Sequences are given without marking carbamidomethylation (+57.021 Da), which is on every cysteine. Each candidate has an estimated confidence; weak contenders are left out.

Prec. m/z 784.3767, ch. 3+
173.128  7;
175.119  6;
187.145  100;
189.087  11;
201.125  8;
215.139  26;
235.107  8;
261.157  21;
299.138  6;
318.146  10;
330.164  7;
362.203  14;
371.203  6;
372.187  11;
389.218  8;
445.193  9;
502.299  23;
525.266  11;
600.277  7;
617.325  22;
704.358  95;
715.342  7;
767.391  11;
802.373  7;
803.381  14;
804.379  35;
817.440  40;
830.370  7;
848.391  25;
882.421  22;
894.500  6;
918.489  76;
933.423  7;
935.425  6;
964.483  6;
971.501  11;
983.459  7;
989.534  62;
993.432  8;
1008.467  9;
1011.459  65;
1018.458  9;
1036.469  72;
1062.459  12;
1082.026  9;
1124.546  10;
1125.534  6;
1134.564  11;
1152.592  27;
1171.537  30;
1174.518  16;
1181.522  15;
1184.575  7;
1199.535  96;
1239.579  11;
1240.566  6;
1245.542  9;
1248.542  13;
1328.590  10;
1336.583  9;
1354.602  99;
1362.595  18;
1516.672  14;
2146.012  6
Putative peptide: TSPSARDYSAYYATISDLQNK
P(correct): 99%
Modifications: none; Elemental formula: C102H155N27O37; Theoretical neutral mass: 2350.1077 Da; Explained intensity: 62%; Bond coverage: 13 of 20; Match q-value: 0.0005; Order taken from the database: P3-D7, Y8-A10, N20-K21
Annotated peaks: 261.157: y2, 389.218: y3, 502.299: y4, 617.325: y5, 704.358: y6, 817.440: y7, 918.489: y8, 989.534: y9, 1152.592: y10, 1082.026: y19²⁺, 1125.534: y20²⁺, 189.087: b2, 715.342: b7, 1036.469: b10, 1199.535: b11, 600.277: b11²⁺, 1362.595: b12, 371.203: y3-H2O, 372.187: y3-NH3, 2146.012: y19-NH3, 1018.458: b10-H2O, 1181.522: b11-H2O, 1516.672: b14-H2O, 1171.537: a11, 173.128: int(IS-CO), 187.145: int(TI-CO), 201.125: int(IS), 215.139: int(TI), 235.107: int(AY)

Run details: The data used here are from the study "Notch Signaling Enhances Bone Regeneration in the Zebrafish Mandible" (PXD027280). Material from Danio rerio was analysed. The sample: material: regenerating mandible tissue. The digesting enzyme was trypsin. Source instrument: Q Exactive HF. Note that fragments of known charge are reported as if singly charged.